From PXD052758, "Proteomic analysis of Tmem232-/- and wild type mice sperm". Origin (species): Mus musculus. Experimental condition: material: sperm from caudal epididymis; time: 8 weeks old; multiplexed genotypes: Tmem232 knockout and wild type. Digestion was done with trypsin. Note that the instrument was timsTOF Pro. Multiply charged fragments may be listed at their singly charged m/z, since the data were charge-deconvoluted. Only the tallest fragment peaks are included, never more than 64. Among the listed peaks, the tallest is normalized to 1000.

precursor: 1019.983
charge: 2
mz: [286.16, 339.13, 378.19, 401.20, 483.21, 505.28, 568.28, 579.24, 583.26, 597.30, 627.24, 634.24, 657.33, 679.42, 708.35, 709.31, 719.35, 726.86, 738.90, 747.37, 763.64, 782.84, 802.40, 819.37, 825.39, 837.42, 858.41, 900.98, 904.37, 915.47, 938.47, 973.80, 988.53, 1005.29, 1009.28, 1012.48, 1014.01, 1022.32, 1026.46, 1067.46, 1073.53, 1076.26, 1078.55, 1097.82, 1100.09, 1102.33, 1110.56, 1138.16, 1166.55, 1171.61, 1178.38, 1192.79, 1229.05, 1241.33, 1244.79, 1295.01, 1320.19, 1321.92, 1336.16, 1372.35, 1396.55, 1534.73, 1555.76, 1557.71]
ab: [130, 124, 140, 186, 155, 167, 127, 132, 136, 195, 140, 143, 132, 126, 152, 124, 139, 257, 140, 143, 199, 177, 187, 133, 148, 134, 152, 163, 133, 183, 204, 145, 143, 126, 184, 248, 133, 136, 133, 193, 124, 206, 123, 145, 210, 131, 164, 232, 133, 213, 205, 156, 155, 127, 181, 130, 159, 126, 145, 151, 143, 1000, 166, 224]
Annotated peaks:
y5 657.33
y8 +YSC[Carbamidomethyl] 1067.46
y12^2 719.35
y13 +P 1534.73
b7 802.40
Putative peptide: DFLEPLSGLYSC[Carbamidomethyl]M[Oxidation]LSYK (good, 90%)
Modified residues: carbamidomethylation on C12 and oxidation on M13 | Molecular formula: C92H139N19O29S2 | Theoretical neutral mass: 2037.9428 Da | Share of listed intensity explained: 15% | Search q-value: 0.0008 | Source protein: Zona pellucida-binding protein 2 (Zpbp2, Q6X786) | Protein positions: 97-113 | Observed mass: 2037.951 Da | Residues the ladder does not order: D1-E4, L6-S7, G8-L9, Y10-C12, M13-K17